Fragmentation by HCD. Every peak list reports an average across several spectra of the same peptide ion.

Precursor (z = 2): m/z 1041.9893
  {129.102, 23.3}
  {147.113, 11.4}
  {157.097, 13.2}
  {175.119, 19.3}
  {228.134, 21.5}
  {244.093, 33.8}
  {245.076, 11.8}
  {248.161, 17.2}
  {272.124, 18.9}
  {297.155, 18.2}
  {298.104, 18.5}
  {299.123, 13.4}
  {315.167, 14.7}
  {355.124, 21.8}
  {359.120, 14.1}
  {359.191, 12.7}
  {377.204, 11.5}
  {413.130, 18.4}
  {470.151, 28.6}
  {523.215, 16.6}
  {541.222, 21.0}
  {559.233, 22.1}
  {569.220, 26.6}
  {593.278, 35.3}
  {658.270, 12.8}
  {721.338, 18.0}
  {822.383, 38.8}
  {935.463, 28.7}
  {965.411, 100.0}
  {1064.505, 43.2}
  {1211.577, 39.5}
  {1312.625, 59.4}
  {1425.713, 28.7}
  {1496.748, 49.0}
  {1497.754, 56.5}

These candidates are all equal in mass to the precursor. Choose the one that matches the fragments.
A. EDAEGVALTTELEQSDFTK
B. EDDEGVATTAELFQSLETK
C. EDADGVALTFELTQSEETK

Candidate C. Tally of matched b and y ions: 3 for A, 4 for B and 14 for C.

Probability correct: 0.99
Peak assignments:
- 129.102: y1-H2O
- 147.113: y1
- 157.097: internal GV
- 228.134: internal GVA
- 244.093: internal ADG
- 245.076: b2
- 248.161: y2
- 272.124: internal DGV
- 298.104: b3-H2O
- 359.120: internal DADG
- 359.191: y3-H2O
- 377.204: y3
- 413.130: b4-H2O
- 470.151: b5-H2O
- 569.220: b6-H2O
- 593.278: y5
- 658.270: b7
- 721.338: y6
- 822.383: y7
- 935.463: y8
- 1064.505: y9
- 1211.577: y10
- 1312.625: y11
- 1425.713: y12
- 1496.748: y13
- 1497.754: y13 M+1